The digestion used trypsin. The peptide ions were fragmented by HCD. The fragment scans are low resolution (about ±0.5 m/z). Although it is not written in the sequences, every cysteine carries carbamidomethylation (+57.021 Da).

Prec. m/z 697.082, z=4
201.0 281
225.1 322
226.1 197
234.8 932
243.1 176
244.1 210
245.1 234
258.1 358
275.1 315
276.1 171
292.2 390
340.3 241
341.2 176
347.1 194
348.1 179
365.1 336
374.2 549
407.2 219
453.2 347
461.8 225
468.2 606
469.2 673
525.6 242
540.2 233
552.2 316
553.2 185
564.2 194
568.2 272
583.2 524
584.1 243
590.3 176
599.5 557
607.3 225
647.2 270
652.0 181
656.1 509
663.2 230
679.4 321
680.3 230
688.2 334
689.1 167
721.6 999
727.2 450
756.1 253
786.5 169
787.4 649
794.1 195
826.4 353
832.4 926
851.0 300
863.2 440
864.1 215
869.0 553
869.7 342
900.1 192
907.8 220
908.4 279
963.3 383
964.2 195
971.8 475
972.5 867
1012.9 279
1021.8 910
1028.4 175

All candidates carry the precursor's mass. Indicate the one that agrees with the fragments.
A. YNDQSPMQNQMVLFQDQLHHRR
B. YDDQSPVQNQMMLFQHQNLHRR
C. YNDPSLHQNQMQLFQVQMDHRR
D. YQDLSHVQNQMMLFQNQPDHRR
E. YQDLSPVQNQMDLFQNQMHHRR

D
Match counts for b and y ions: 4 for A, 5 for B, 6 for C, 22 for D and 10 for E.

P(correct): 0.99
Marked peaks: y3 at 468.2, y3 2+ at 234.8, y4 at 583.2, y7 2+ at 461.8, y9 2+ at 599.5, y10 2+ at 656.1, y11 2+ at 721.6, y13 2+ at 851.0, y14 2+ at 908.4, y16 2+ at 1021.8, y20 3+ at 832.4, b2 at 292.2, b3 at 407.2, b5 or b10 2+ at 607.3, y17 3+ or b6-NH3 at 727.2, y4 M+1 at 584.1